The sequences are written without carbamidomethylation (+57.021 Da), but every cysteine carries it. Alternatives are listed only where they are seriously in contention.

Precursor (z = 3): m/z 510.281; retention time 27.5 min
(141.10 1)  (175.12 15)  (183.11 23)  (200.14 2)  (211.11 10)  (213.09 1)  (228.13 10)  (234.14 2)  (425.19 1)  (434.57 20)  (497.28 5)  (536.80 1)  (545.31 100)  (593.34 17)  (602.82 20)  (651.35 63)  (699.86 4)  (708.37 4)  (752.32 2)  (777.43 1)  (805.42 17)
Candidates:
#1 LNPDKRPN[Deamidated]SFLAR (confidence 90%)
Mods: deamidation on N8; Chemical formula: C67H109N21O20; Calculated mass: 1527.8158 Da; Bond coverage: 7 of 12; Neutral mass: 1527.821 Da; Residues the ladder does not order: L1-N2, K5-R6, S9-A12
Explained peaks:
y1 175.12
a2 200.14
b2-17 211.11
PD internal 213.09
b2 228.13
y11^3 434.57
PDKR internal 497.28
y9-17^2 536.80
y9^2 545.31
y5 593.34
y10^2 602.82
y11^2 651.35
y12-17^2 699.86
y6 708.37
y7 805.42

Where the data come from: Protein digestion was performed with trypsin. What were the spectra measured on? Q Exactive HF.